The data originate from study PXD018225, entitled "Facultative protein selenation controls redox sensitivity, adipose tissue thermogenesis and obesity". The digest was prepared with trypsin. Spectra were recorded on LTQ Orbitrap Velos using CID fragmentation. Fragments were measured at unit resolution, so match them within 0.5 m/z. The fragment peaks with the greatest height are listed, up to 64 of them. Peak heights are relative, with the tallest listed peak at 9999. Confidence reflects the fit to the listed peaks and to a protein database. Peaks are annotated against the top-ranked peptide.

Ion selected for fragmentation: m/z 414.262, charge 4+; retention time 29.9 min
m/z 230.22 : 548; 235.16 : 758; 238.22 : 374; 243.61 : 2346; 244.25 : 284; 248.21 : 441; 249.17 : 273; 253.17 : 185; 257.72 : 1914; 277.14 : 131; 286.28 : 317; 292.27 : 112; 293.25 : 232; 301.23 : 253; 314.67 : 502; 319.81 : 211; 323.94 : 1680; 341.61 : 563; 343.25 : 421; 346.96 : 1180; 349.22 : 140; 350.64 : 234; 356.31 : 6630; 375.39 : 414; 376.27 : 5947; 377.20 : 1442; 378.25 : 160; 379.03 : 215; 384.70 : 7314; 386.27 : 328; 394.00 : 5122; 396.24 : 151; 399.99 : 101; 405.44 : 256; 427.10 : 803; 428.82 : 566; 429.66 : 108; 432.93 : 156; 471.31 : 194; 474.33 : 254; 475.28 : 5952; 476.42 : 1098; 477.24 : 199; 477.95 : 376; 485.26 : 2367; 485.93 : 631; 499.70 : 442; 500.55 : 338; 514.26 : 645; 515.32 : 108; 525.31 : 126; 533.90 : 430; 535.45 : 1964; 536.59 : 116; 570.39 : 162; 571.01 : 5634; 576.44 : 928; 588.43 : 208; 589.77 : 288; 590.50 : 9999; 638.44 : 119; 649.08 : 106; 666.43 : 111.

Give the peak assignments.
[(376.27, "y1+"), (475.28, "y2+"), (588.43, "y3+"), (477.95, "y6++"), (535.45, "y7++"), (571.01, "y8++"), (514.26, "b2+"), (257.72, "b2++"), (428.82, "b5++"), (485.26, "b6++"), (323.94, "b6+++"), (533.90, "b7++"), (356.31, "b7+++"), (590.50, "b8++"), (394.00, "b8+++"), (476.42, "y2+ isotope"), (515.32, "b2+ isotope")]

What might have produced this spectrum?
[TMT6plex]-FHADRIPIVK[TMT6plex] (prob. 0.99)

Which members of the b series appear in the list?
b2, b5, b6, b7 and b8.

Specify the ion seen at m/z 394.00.
At m/z 394.00 the ion is b8+++, which denotes the first 8 residues (FHADRIPI), charge 3+.

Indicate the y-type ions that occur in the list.
y1, y2, y3, y6, y7 and y8.